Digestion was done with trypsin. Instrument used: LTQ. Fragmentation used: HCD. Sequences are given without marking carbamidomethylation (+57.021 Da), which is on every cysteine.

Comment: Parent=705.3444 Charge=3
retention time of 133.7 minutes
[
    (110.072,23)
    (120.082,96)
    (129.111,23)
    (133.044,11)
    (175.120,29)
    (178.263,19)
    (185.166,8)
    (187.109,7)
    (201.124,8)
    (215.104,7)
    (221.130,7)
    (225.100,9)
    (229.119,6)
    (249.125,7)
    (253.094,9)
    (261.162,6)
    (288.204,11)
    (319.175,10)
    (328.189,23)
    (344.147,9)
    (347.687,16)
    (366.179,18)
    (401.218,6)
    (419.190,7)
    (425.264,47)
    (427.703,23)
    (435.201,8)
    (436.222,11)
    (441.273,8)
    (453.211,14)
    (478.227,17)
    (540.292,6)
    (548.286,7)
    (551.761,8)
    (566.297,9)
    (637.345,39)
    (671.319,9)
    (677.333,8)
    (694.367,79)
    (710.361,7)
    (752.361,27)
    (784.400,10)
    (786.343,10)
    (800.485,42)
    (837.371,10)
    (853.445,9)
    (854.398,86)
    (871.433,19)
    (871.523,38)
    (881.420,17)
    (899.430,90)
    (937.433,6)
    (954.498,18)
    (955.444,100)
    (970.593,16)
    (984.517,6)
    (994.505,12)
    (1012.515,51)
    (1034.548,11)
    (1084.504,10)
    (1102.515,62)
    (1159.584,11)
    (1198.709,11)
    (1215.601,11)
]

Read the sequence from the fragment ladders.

The precursor's neutral mass is 2113.011 Da, given m/z 705.3444 and charge 3+.

We read the y series from the C-terminus, starting from water plus a proton (19.018):
y1 175.120: +156.102 = R
y2 288.204: +113.084 = L/I
y3 425.264: +137.060 = H
y4 540.292: +115.028 = D
y5 637.345: +97.053 = P
y6 694.367: +57.022 = G
y7 854.398: +160.031 = C(+57.02)
y8 955.444: +101.046 = T
y9 1102.515: +147.071 = F
y10 1215.601: +113.086 = L/I
Difference between MH+ and the last y ion: 898.42 = a stretch that the mass alone does not identify

b series | from N-terminus | start H+ (1.007):
b2 229.119: +228.112 = possibly D + L/I, or E + V, or M + P
b3 366.179: +137.060 = H
b4 453.211: +87.032 = S
b5 566.297: +113.086 = L/I
b 752.361: +186.064 = possibly W, or A + D, or E + G
b 899.430: +147.069 = F
b 1012.515: +113.085 = L/I
b 1159.584: +147.069 = F

Reading, N- to C-terminus: [gap 228.112]HSL[gap 186.064]FLFTCGPDHLR (unresolved stretches are given as masses). L = Leu or Ile.

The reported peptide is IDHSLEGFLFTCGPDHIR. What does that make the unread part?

228.112 = ID (calculated 228.111)
186.064 = EG (calculated 186.064)
Calculated mass 2113.005 Da; observed 2113.011 Da.

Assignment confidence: 99%
Annotated peaks:
mz,ion
955.444,y8
120.082,imm(F)
899.430,b8
854.398,y7
694.367,y6
1102.515,y9
1012.515,b9
425.264,y3
637.345,y5
175.120,y1
752.361,b7
110.072,imm(H)
427.703,y7 2+
871.433,a8
366.179,b3
478.227,y8 2+
881.420,b8-H2O
347.687,y6 2+
453.211,b4
994.505,b9-H2O
288.204,y2
1215.601,y10
1159.584,b10
133.044,imm(C(cam))
837.371,y7-NH3
1084.504,y9-H2O
319.175,y5 2+
566.297,b5
225.100,int(HS)
253.094,int(DH)
551.761,y9 2+
435.201,b4-H2O
677.333,b6-H2O
201.124,a2
548.286,b5-H2O
249.125,int(FT)
419.190,y7-NH3 2+
221.130,int(FT-CO)
229.119,b2
540.292,y4
937.433,y8-H2O
984.517,a9
261.162,int(FL)